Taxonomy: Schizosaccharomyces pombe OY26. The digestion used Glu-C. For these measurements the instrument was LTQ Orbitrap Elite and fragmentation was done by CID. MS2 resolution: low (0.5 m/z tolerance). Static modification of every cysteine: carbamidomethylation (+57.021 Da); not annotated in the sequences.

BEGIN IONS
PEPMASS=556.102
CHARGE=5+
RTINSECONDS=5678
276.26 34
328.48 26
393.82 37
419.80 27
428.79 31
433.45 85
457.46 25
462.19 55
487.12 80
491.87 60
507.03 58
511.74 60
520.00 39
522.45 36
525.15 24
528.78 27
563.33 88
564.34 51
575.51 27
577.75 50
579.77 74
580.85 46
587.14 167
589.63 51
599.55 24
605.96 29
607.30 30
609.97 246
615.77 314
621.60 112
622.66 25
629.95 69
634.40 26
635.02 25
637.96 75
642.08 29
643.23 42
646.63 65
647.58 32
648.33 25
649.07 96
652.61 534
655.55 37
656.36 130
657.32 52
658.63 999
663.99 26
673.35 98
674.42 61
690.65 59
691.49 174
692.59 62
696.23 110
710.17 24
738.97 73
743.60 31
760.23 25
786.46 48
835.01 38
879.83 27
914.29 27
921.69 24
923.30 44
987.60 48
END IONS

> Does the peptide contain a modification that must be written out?
Nope.

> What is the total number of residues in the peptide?
Peptide length = 23 residues.

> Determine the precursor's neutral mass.
Neutral mass = 5 × (m/z − 1.00728) = 2775.474 Da.

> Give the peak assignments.
276.26 = y2 | 487.12 = b13^3 | 563.33 = y4 | 587.14 = b15^3 | 615.77 = b16^3 or b6 | 652.61 = b17-H2O^3 | 658.63 = b17^3 | 691.49 = y5 | 692.59 = y5 isotope | 696.23 = b18^3 | 743.60 = b7

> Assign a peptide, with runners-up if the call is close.
SATKNIKIPSRFDWLSQIQTWKE, firm

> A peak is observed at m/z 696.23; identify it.
You are looking at b18^3 at m/z 696.23, which corresponds to the first 18 residues (SATKNIKIPSRFDWLSQI), charge 3+.

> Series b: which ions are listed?
b7, b13, b15, b17 and b18.

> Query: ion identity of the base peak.
For m/z 658.63, the assignment is b17^3: the first 17 residues (SATKNIKIPSRFDWLSQ), charge 3+.